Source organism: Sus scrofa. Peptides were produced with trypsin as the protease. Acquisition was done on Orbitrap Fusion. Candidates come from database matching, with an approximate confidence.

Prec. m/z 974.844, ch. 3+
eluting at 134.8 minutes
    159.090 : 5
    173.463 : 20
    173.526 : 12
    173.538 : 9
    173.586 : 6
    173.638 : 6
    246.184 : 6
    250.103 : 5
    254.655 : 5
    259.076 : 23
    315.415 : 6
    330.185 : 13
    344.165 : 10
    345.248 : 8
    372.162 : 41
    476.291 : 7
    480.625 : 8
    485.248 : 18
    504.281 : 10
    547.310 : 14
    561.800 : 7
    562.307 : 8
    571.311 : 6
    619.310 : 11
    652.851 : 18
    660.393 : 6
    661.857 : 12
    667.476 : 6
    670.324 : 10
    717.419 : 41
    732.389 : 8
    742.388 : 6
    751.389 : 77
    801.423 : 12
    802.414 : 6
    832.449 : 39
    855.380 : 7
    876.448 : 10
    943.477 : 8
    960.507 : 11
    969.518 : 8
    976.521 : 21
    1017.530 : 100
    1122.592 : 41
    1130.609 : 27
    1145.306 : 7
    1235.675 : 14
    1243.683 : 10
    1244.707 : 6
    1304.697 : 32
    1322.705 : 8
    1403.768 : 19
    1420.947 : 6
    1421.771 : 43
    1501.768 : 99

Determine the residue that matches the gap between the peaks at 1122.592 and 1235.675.
Observed 113.083, residue mass 113.084, matched to leucine or isoleucine (L/I).

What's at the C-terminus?
That is lysine (K).

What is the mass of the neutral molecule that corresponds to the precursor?
It comes to 2921.510 Da, via (m/z − 1.00728) × 3.

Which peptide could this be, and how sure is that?
GLYGIKEDVFLSVPC[+58.0055]ILGQN[+0.9840]GISDVVK (0.99)

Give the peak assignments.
{"246.184": "y2", "345.248": "y3", "547.310": "y5", "660.393": "y6", "717.419": "y7", "832.449": "y8", "960.507": "y9", "1017.530": "y10", "1130.609": "y11", "1243.683": "y12", "1501.768": "y14", "751.389": "y14 2+", "504.281": "b5", "876.448": "b8", "1122.592": "b10", "561.800": "b10 2+", "1235.675": "b11", "1322.705": "b12", "661.857": "b12 2+", "1421.771": "b13", "943.477": "y9-NH3", "742.388": "y14-H2O 2+", "1304.697": "b12-H2O", "652.851": "b12-H2O 2+", "1403.768": "b13-H2O", "476.291": "a5", "259.076": "int. PC[+58.0055]", "372.162": "int. PC[+58.0055]I", "485.248": "int. PC[+58.0055]IL", "670.324": "int. PC[+58.0055]ILGQ"}

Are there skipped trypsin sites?
Yes; the enzyme missed 1, after K6.

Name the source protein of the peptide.
L-lactate dehydrogenase A chain (LDHA, P00339), residues 279 to 305 (not unique: other genes encoding it, 2).

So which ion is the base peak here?
The m/z 1017.530 peak is y10, meaning the last 10 residues (GQNGISDVVK), charge 1+.

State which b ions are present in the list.
b5, b8, b10, b11, b12 and b13.